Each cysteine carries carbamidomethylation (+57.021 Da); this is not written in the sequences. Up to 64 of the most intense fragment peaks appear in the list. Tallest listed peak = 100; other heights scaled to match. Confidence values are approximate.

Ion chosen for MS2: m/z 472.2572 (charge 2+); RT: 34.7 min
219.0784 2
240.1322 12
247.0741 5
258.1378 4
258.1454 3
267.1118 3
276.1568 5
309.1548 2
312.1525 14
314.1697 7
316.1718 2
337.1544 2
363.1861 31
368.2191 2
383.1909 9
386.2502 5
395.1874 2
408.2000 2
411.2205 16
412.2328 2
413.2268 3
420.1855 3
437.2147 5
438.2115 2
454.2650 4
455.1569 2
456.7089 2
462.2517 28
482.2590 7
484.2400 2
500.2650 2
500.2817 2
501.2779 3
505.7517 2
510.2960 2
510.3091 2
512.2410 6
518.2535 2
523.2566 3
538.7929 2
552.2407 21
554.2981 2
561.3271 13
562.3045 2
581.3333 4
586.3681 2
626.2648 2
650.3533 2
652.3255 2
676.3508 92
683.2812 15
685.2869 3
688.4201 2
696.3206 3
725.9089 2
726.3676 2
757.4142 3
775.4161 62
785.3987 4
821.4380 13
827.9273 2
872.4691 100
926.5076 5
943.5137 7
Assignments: 276.1568 (y2 +EK), 363.1861 (y3 +S), 462.2517 (y4 +V), 561.3271 (y5 +V), 676.3508 (y6 +D), 775.4161 (y7 +V), 872.4691 (y8 +P), 383.1909 (b4), 482.2590 (b5 +V), 581.3333 (b6 +V), 258.1454 (y2-18), 757.4142 (y7-18), 650.3533 (b7-18), 454.2650 (a5), 312.1525 (int(PVD)), 314.1697 (int(VDV)), 411.2205 (int(PVDV))
Interpretation: APVDVVSEK (0.99)
Molecular formula: C41H70N10O15
Theoretical neutral mass: 942.5022 Da
Share of listed intensity explained: 69%
Backbone bonds with an ion: 7 of 8
Protein match: TonB-dependent outer membrane receptor (CCNA_01738, A0A0H3C848)
Protein positions: 53-61
Species: Caulobacter vibrioides
Peptide ends: one end was not made by the enzyme

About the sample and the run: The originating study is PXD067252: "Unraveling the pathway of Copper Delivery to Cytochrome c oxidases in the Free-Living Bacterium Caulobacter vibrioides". The sample material stems from Caulobacter vibrioides NA1000. The digest was prepared with trypsin. What were the spectra measured on? timsTOF Pro.